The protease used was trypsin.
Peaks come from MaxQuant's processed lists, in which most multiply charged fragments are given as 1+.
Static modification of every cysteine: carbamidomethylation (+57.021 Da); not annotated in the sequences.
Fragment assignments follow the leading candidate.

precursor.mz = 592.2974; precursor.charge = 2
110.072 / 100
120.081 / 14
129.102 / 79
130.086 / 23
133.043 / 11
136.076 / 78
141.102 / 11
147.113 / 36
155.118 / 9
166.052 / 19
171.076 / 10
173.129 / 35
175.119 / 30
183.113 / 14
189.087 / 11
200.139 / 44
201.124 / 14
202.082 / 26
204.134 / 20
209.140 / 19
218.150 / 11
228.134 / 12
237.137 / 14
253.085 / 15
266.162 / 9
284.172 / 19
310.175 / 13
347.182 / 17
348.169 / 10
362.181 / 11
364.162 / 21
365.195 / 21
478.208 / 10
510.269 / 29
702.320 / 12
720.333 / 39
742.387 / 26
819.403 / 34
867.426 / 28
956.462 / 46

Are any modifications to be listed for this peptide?
No modifications to list.

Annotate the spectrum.
147.113: y(1) +K
204.134: y(2) +G
364.162: y(3) +C
478.208: y(4) +N
720.333: y(6) +EL
819.403: y(7) +V
956.462: y(8) +H
228.134: b(2) +NI
365.195: b(3) +H
129.102: y(1)-H2O
130.086: y(1)-NH3
702.320: y(6)-H2O
347.182: b(3)-H2O
348.169: b(3)-NH3
200.139: a(2)
110.072: H immonium
133.043: C(cam) immonium

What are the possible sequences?
NIHVELNCGK
Match confidence: very strong
Also possible: none